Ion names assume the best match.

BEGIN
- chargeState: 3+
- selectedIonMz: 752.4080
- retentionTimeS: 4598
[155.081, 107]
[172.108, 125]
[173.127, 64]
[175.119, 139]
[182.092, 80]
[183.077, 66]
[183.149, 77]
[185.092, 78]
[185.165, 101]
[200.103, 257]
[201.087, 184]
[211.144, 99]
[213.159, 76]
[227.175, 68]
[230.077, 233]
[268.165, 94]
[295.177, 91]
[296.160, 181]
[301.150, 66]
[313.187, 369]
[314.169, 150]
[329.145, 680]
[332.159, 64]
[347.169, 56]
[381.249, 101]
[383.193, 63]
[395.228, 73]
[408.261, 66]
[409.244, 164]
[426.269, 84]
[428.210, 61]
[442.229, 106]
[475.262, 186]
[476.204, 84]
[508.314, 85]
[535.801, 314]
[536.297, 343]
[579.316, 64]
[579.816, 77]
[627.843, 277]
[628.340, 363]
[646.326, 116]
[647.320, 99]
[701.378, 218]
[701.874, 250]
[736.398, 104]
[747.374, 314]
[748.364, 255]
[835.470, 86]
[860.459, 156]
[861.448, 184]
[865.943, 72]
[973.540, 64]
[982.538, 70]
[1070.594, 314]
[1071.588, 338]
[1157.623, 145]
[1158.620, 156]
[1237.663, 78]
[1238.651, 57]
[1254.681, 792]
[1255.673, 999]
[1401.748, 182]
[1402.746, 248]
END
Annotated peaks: a2 = 172.11, y1 = 175.12, b2-H2O = 182.09, b2-NH3 = 183.08, internal PL-CO = 183.15, internal PS = 185.09, internal LV-CO = 185.17, b2 = 200.10, internal PL = 211.14, internal LV = 213.16, internal IL = 227.18, internal ND = 230.08, b3-H2O = 295.18, b3-NH3 = 296.16, internal GN(+0.98)K = 301.15, b3 = 313.19, internal VND = 329.15, internal FPS = 332.16, y3 = 347.17, internal PSPL = 395.23, b4-H2O = 408.26, b4-NH3 = 409.24, b4 = 426.27, internal VNDV = 428.21, internal LVND = 442.23, y4 = 475.26, b5-NH3 = 508.31, y10++ = 536.30, y11++ = 579.82, y12++ = 628.34, y6 = 647.32, y13++ = 701.87, b7-H2O = 736.40, y7 = 748.36, b8-H2O = 835.47, y8 = 861.45, y16++ = 865.94, b9-H2O = 982.54, y10 = 1071.59, y11 = 1158.62, y12-H2O = 1237.66, y12-NH3 = 1238.65, y12 = 1255.67, y13 = 1402.75
Call: QAILVNDVFPSPLITGN(+0.98)KGDR
Confidence in the match: probable
Modified residues: deamidation on N17; Formula: C100H163N27O32; Bonds covered: 14 of 20

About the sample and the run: Sample organism: Coriolopsis gallica. Conditions of this sample: strain: CLBE55 (BRFM 3473); material: culture supernatant (secretome); medium: M7 medium with 300 µM CuSO4. Cleaved with trypsin. Acquisition instrument: Q Exactive HF.